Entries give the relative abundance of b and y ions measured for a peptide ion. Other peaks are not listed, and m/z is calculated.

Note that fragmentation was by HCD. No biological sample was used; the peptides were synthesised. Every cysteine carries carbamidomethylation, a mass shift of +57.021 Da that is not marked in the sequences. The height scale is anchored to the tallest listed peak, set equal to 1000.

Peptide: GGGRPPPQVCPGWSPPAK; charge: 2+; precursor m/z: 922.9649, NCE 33
147.113 / 71 y1,
218.150 / 132 y2,
315.203 / 188 y3,
328.173 / 231 b4,
412.255 / 1000 y4,
499.287 / 201 y5,
717.341 / 71 b14^2,
747.390 / 36 b8,
759.382 / 39 y14^2,
839.441 / 103 y8,
846.458 / 122 b9,
1006.489 / 183 b10,
1098.540 / 23 y10,
1160.563 / 34 b12,
1346.642 / 98 b13,
1433.674 / 297 b14,
1517.757 / 70 y14

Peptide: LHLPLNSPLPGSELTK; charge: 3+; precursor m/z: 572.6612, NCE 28
147.113 / 64 y1,
251.150 / 56 b2,
344.711 / 24 b6^2,
364.234 / 94 b3,
366.200 / 523 y7^2,
388.227 / 109 b7^2,
436.753 / 139 b8^2,
471.269 / 71 y9^2,
490.287 / 22 y4,
574.371 / 43 b5,
634.341 / 76 y6,
688.414 / 74 b6,
731.393 / 1000 y7,
775.446 / 265 b7,
844.477 / 27 y8,
941.530 / 110 y9,
985.583 / 112 b9

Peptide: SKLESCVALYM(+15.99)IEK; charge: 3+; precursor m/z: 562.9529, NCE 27
147.113 / 179 y1,
216.134 / 83 b2,
276.155 / 74 y2,
329.218 / 15 b3,
350.173 / 85 y5^2,
353.165 / 144 b6^2,
389.239 / 72 y3,
402.700 / 115 b7^2,
406.715 / 153 y6^2,
438.218 / 101 b8^2,
442.233 / 88 y7^2,
458.261 / 96 b4,
491.768 / 18 y8^2,
494.760 / 18 b9^2,
536.275 / 236 y4,
545.293 / 88 b5,
571.783 / 19 y9^2,
576.292 / 44 b10^2,
615.299 / 48 y10^2,
649.810 / 24 b11^2,
699.338 / 1000 y5,
705.324 / 653 b6,
736.362 / 21 y12^2,
804.392 / 450 b7,
812.422 / 810 y6,
875.429 / 418 b8,
883.459 / 805 y7,
982.528 / 76 y8,
988.513 / 76 b9

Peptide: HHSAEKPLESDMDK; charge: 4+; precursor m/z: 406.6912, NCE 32
138.066 / 133 b2^2,
147.113 / 366 y1,
181.582 / 116 b3^2,
197.094 / 8 y3^2,
217.101 / 50 b4^2,
254.607 / 12 y4^2,
262.140 / 610 y2,
275.125 / 1000 b2,
281.622 / 56 b5^2,
298.123 / 14 y5^2,
300.828 / 8 b8^3,
343.842 / 22 b9^3,
345.670 / 35 b6^2,
362.157 / 168 b3,
372.853 / 17 b10^3,
393.180 / 417 y3,
394.196 / 122 b7^2,
411.195 / 11 b11^3,
433.194 / 91 b4,
450.738 / 68 b8^2,
467.713 / 25 y8^2,
508.207 / 243 y4,
515.259 / 37 b9^2,
531.760 / 18 y9^2,
558.775 / 25 b10^2,
562.237 / 276 b5,
595.239 / 407 y5,
616.289 / 75 b11^2,
690.332 / 79 b6,
724.282 / 117 y6,
837.366 / 47 y7,
934.419 / 121 y8

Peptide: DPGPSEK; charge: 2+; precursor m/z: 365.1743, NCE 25
147.113 / 155 y1,
213.087 / 226 b2,
230.624 / 21 y4^2,
259.134 / 51 y5^2,
270.108 / 85 b3,
276.155 / 38 y2,
307.661 / 1000 y6^2,
363.187 / 70 y3,
460.240 / 256 y4,
517.262 / 865 y5,
614.314 / 78 y6

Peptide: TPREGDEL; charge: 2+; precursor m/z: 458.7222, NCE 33
132.102 / 525 y1,
199.108 / 18 b2,
242.629 / 3 b4^2,
261.145 / 10 y2,
271.140 / 3 b5^2,
328.654 / 205 b6^2,
355.209 / 41 b3,
393.175 / 56 b7^2,
408.198 / 64 y7^2,
484.251 / 26 b4,
541.273 / 62 b5,
656.300 / 1000 b6,
718.337 / 90 y6,
785.342 / 625 b7,
815.389 / 219 y7

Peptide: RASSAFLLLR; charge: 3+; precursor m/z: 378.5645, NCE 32
158.092 / 101 b3^2,
175.119 / 625 y1,
201.147 / 28 y3^2,
237.127 / 29 b5^2,
288.203 / 504 y2,
315.178 / 36 b3,
401.287 / 1000 y3,
402.210 / 300 b4,
473.247 / 862 b5,
514.371 / 633 y4,
620.315 / 503 b6,
661.440 / 164 y5,
733.399 / 80 b7